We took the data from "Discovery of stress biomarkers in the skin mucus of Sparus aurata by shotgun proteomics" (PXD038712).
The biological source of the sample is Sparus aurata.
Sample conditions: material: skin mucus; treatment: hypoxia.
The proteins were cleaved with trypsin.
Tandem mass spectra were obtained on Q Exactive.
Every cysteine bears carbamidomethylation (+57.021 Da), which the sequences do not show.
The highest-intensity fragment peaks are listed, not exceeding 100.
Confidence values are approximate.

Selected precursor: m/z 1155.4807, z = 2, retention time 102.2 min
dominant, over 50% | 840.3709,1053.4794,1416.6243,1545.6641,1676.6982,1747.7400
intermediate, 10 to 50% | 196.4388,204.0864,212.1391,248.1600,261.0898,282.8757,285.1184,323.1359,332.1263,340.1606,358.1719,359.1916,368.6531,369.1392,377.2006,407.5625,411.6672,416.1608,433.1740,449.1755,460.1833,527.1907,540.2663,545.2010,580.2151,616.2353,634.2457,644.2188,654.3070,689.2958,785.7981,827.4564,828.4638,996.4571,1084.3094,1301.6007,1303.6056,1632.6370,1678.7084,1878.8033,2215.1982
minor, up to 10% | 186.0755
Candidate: GGSTMEAMEDFTGGVGENYETK, probability 99%
Modifications: none; Elemental formula: C95H144N24O39S2; Calculated mass: 2308.9464 Da; Matched intensity: 68%; Bond coverage: 12 of 21
Assignments: 248.1600 -> y2 +TK | 377.2006 -> y3 +E | 540.2663 -> y4 +Y | 654.3070 -> y5 +N | 840.3709 -> y7 +GE | 996.4571 -> y9 +GV | 1053.4794 -> y10 +G | 1301.6007 -> y12 +FT | 1416.6243 -> y13 +D | 1545.6641 -> y14 +E | 1676.6982 -> y15 +M | 1747.7400 -> y16 +A | 634.2457 -> b7 | 359.1916 -> y3-H2O | 285.1184 -> b4-H2O | 416.1608 -> b5-H2O | 545.2010 -> b6-H2O | 616.2353 -> b7-H2O | 261.0898 -> int ME | 332.1263 -> int MEA | 433.1740 -> int TMEA